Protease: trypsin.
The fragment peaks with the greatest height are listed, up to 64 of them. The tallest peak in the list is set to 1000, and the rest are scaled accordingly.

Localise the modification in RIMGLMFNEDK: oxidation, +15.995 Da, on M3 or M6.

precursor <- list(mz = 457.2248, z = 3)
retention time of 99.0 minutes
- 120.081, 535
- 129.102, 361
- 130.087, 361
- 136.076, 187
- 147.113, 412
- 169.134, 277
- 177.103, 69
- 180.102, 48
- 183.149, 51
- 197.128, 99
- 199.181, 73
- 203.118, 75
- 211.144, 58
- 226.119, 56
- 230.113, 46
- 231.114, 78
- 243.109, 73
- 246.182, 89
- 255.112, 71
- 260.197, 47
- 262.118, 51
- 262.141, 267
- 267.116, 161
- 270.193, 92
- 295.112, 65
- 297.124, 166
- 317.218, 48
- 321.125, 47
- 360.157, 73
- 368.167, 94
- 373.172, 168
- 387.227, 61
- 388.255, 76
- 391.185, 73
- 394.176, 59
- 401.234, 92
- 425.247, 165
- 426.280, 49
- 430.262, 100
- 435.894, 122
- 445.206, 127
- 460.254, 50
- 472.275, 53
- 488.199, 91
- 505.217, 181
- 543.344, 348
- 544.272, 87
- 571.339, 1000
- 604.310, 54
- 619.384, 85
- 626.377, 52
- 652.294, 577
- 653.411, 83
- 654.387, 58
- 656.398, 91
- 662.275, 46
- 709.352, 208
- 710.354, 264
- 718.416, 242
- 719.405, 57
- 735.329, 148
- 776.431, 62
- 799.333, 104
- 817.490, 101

The ions b3 at 401.234, b5 at 571.339 and y6 at 799.333 fit M6 and not M3. The position is M6, as in RIMGLM(ox)FNEDK.

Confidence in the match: 99%
Annotation:
* 120.08 = Imm-F
* 129.10 = y1-H2O
* 130.09 = y1-NH3
* 147.11 = y1
* 262.12 = internal FN
* 262.14 = y2
* 267.12 = internal M(ox)F-CO
* 270.19 = b2
* 295.11 = internal M(ox)F
* 373.17 = y3-H2O
* 391.19 = y3
* 401.23 = b3
* 435.89 = p-CH4SO^3+
* 488.20 = y4-NH3
* 543.34 = a5
* 571.34 = b5
* 652.29 = y5
* 735.33 = y6-CH4SO
* 799.33 = y6